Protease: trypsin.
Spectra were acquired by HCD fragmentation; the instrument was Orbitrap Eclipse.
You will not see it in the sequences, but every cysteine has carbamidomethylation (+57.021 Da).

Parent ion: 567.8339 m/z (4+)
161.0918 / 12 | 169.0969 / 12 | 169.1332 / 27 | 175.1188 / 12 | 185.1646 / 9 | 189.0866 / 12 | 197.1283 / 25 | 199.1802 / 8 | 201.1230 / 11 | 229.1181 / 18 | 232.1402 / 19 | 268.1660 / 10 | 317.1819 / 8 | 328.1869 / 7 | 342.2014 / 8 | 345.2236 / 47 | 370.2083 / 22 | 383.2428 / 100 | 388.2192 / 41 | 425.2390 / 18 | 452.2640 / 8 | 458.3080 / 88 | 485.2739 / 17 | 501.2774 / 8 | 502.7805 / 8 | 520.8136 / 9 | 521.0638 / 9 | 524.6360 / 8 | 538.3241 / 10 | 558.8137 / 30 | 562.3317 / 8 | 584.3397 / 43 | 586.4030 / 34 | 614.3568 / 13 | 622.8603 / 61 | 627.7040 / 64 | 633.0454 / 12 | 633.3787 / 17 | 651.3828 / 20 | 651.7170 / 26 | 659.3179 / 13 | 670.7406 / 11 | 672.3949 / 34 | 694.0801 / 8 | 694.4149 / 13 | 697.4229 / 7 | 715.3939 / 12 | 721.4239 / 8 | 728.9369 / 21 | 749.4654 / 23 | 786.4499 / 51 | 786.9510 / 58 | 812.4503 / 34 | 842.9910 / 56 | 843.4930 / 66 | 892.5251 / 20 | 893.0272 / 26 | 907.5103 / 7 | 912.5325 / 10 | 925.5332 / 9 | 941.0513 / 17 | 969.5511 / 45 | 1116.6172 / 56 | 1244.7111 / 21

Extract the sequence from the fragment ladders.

Precursor at m/z 567.8339 and 4+, hence neutral mass 2267.306 Da.

y ions: C-terminus first, starting mass water plus a proton (19.018):
y1 175.1188: +156.1010 = R
y2 232.1402: +57.0214 = G
y3 345.2236: +113.0834 = L/I
y4 458.3080: +113.0844 = L/I
y5 586.4030: +128.0950 = K
y6 749.4654: +163.0624 = Y
y7 912.5325: +163.0671 = Y
y8 969.5511: +57.0186 = G
y9 1116.6172: +147.0661 = F
y10 1244.7111: +128.0939 = K
Taking the last y ion from MH+ leaves 1023.60 = a gap of unknown composition

b ions, from the N-terminus, starting at a proton (1.007):
b2 189.0866: +188.0793 = possibly G + M, or S + T
b3 317.1819: +128.0953 = K
b4 388.2192: +71.0373 = A
b5 485.2739: +97.0547 = P
b6 584.3397: +99.0658 = V
b7 697.4229: +113.0832 = L/I
b8 812.4503: +115.0274 = D
b9 925.5332: +113.0829 = L/I

Across the two ladders, b 925.5332 to the complement of y 1244.7111: 99.08 = V

Putting the steps together: <gap 188.0793>KAPVLDLVKFGYYKLLGR. This is not a full sequence. Leu and Ile weigh the same, so both are written L.

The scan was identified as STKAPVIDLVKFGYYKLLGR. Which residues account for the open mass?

ST accounts for the 188.0793 gap (calc. 188.080).
Whole peptide: calculated 2267.304 Da, measured 2267.306.

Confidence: 0.99
Fragment annotation: 161.09: a2 | 169.10: internal AP | 169.13: internal PV-CO | 175.12: y1 | 189.09: b2 | 197.13: internal PV | 201.12: internal ID-CO | 229.12: internal ID | 232.14: y2 | 268.17: internal APV | 317.18: b3 | 328.19: internal VID | 342.20: internal IDL | 345.22: y3 | 370.21: b4-H2O | 388.22: b4 | 425.24: internal PVID | 458.31: y4 | 485.27: b5 | 520.81: y18++++ | 521.06: y18++++ 13C | 524.64: y13+++ | 538.32: internal PVIDL | 558.81: y9++ | 562.33: y14+++ | 584.34: b6 | 586.40: y5 | 622.86: y10++ | 627.70: y16+++ | 651.38: y17+++ | 651.72: y17+++ 13C | 672.39: y11++ | 694.08: y18+++ | 694.41: y18+++ 13C | 697.42: b7 | 728.94: y12++ | 749.47: y6 | 786.45: y13++ | 786.95: y13++ 13C | 812.45: b8 | 842.99: y14++ | 843.49: y14++ 13C | 892.53: y15++ | 893.03: y15++ 13C | 912.53: y7 | 925.53: b9 | 941.05: y16++ | 969.55: y8 | 1116.62: y9 | 1244.71: y10